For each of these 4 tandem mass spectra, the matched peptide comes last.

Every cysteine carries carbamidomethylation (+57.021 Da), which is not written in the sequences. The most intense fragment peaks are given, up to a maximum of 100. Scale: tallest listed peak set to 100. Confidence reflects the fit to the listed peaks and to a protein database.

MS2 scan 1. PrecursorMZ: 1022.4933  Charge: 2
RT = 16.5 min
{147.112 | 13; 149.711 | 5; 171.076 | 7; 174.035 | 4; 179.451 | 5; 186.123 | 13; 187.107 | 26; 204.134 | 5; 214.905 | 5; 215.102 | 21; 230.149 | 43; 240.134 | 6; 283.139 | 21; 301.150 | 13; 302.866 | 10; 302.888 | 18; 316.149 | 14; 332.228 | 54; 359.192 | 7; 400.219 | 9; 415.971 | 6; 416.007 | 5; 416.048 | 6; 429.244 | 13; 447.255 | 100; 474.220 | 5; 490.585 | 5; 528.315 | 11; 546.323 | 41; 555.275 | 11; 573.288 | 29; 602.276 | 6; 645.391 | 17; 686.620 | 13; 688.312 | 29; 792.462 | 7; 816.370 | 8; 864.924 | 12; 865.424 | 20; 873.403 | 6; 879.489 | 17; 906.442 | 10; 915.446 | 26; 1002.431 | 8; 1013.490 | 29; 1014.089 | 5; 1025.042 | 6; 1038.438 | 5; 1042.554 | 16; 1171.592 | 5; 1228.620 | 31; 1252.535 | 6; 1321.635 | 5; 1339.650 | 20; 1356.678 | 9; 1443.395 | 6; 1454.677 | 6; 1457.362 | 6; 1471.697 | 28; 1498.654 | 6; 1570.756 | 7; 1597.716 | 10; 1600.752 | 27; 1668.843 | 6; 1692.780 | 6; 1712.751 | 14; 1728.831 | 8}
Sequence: DVTKEDQGEYSFVVDGKK, probability 98%
Theoretical neutral mass: 2042.9797 Da
Precursor error: -3.7 ppm
Neutral mass: 2042.972 Da
Fragment assignments: y1 147.112, internal GK 186.123, a2 187.107, b2 215.102, internal TK 230.149, internal DGK 301.150, b3 316.149, y3 332.228, internal TKE 359.192, internal VDGK 400.219, y4-H2O 429.244, y4 447.255, internal TKED 474.220, y5-H2O 528.315, y5 546.323, b5-H2O 555.275, b5 573.288, y6 645.391, b6 688.312, y7 792.462, b7 816.370, y15 2+ 864.924, y15 2+ isotope 865.424, b8 873.403, y8 879.489, y16-H2O 2+ 906.442, y16 2+ 915.446, b9 1002.431, precursor-H2O 2+ 1013.490, y9 1042.554, y10 1171.592, y11 1228.620, b11 1252.535, y12-NH3 1339.650, y12 1356.678, y13-NH3 1454.677, y13 1471.697, b13 1498.654, b14 1597.716, y14 1600.752, b15 1712.751, y15 1728.831

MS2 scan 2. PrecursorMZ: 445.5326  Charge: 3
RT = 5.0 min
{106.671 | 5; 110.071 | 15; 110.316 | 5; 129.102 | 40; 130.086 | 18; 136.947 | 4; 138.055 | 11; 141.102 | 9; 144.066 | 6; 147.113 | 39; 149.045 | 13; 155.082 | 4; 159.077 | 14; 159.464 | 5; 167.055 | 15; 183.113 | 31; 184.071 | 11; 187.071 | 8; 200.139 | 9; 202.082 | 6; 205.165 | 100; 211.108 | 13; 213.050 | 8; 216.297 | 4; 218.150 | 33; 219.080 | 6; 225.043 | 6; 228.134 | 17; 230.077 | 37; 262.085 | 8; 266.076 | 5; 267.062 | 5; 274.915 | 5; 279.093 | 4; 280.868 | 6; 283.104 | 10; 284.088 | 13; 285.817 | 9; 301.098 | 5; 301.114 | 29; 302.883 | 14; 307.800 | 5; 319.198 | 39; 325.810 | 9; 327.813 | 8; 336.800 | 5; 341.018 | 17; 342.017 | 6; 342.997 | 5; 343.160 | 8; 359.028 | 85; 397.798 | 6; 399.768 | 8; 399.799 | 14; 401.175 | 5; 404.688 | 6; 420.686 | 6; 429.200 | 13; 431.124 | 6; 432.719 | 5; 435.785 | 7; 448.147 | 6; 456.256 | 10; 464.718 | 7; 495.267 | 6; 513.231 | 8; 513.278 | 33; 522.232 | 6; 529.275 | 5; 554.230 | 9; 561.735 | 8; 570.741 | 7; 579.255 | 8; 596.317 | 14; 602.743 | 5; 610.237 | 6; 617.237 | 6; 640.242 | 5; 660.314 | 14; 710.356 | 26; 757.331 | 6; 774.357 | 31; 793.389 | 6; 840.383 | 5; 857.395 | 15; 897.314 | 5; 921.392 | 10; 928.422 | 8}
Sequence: INDAM[+15.9949]NM[+15.9949]GHTAK, probability 99%
Theoretical neutral mass: 1333.5755 Da
Precursor error: +0.4 ppm
Neutral mass: 1333.576 Da
Fragment assignments: imm(H) 110.071, y1-H2O 129.102, y1-NH3 130.086, y1 147.113, a2 200.139, b2-NH3 211.108, y2 218.150, b2 228.134, internal NDA 301.114, y3 319.198, b3 343.160, internal NDAM[+15.9949] 448.147, y4 456.256, y5-H2O 495.267, y5 513.278, y10-CH4SO 2+ 522.232, y10 2+ 554.230, y6-CH4SO 596.317, y11-NH3 2+ 602.743, y6 660.314, y7-CH4SO 710.356, y7-NH3 757.331, y7 774.357, y8-CH4SO 857.395, y8 921.392

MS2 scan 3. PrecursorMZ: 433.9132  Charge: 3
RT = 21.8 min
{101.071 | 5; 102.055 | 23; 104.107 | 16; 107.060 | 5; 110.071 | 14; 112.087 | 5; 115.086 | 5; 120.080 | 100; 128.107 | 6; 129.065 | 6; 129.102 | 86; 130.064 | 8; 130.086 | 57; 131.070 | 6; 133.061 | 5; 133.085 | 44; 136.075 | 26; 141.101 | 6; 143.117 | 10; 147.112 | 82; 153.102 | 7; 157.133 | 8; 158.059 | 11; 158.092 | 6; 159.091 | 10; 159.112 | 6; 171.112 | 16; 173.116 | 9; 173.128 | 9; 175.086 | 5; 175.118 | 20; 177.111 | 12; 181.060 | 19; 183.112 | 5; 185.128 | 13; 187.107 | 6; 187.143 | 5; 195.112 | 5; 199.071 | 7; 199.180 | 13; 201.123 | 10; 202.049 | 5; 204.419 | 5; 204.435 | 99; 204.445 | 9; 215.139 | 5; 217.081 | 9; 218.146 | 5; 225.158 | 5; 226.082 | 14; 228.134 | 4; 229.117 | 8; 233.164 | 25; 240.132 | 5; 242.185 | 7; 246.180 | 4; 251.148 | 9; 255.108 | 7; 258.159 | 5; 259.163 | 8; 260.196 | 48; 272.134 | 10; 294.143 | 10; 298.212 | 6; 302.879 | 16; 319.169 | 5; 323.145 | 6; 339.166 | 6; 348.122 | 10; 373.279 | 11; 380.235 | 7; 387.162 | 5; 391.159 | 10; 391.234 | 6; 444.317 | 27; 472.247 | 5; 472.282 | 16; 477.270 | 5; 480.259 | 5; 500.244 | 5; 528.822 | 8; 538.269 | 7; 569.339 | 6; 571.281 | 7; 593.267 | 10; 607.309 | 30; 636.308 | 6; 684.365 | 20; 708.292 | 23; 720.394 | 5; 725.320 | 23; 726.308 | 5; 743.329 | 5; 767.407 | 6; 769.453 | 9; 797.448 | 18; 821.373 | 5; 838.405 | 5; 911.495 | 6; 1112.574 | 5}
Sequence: ENLDRDIALLK, probability 99%
Theoretical neutral mass: 1298.7194 Da
Precursor error: -1.3 ppm
Neutral mass: 1298.718 Da
Fragment assignments: a1 102.055, imm(R-NH3) 112.087, y1-H2O 129.102, y1-NH3 130.086, y1 147.112, y3 2+ 187.143, b2-H2O 226.082, y2-H2O 242.185, y2 260.196, internal IAL 298.212, b3-H2O 339.166, y3 373.279, internal DRD 387.162, y4 444.317, y8 2+ 472.282, internal LDRD 500.244, y9 2+ 528.822, b6-H2O 725.320, b6-NH3 726.308, b6 743.329, b7-H2O 838.405

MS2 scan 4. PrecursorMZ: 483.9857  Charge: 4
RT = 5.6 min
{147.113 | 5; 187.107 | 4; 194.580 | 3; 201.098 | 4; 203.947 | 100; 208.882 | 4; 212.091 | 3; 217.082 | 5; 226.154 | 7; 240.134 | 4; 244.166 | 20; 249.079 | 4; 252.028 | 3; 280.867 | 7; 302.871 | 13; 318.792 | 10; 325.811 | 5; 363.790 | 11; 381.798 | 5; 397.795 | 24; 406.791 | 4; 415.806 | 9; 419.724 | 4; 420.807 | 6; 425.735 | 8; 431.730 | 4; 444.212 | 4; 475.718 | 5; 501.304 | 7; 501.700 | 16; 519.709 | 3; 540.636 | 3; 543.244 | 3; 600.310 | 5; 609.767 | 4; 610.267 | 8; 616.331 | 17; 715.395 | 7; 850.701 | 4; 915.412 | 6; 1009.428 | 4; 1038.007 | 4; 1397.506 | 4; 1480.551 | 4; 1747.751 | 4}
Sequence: REGKEDEASTDVDEKPK, probability 90%
Theoretical neutral mass: 1931.9072 Da
Precursor error: +3.3 ppm
Neutral mass: 1931.914 Da
Fragment assignments: y1 147.113, y2-H2O 226.154, y2 244.166, y4 501.304, b10-H2O 2+ 543.244, b5 600.310, b11 2+ 609.767, y5 616.331, y6 715.395, b8 915.412

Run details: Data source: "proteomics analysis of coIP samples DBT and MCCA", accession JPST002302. Sample origin: Mus musculus. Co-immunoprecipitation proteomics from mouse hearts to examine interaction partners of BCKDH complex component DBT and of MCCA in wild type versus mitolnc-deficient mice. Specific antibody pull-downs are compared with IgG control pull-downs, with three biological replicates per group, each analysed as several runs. Enzyme: trypsin. Mass spectrometer Q Exactive, fragmentation HCD.